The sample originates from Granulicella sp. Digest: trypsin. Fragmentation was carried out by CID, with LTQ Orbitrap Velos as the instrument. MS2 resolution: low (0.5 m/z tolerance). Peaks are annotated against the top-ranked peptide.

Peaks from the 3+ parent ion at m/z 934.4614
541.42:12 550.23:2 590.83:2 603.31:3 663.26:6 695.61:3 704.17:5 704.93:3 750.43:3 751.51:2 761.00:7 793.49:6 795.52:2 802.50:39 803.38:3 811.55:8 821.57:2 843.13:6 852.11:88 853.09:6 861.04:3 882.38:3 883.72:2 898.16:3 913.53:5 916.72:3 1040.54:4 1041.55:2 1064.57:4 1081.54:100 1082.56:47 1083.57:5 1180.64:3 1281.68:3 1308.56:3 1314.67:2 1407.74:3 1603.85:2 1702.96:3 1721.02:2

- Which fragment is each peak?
  y5 603.31, y6 +F 750.43, y7 +Y 913.53, y9 +PA 1081.54, y9^2 541.42, y10 +V 1180.64, y10^2 590.83, y11 +T 1281.68, y16^2 898.16, b5 550.23, b6 +L 663.26, b8 +GT 821.57, b13 1308.56, b14 +V 1407.74, b15^2 +I 761.00, b16^2 +T 811.55, b17 +V 1721.02, b17^2 861.04, y9-17 1064.57, b16-18 1603.85, b16-18^2 802.50, b17-18 1702.96, b17-18^2 852.11, y6+i 751.51, y9+i 1082.56

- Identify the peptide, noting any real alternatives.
  AAEDYLGTSVTEAVITVPAYFNDAQR
Posterior probability: 99%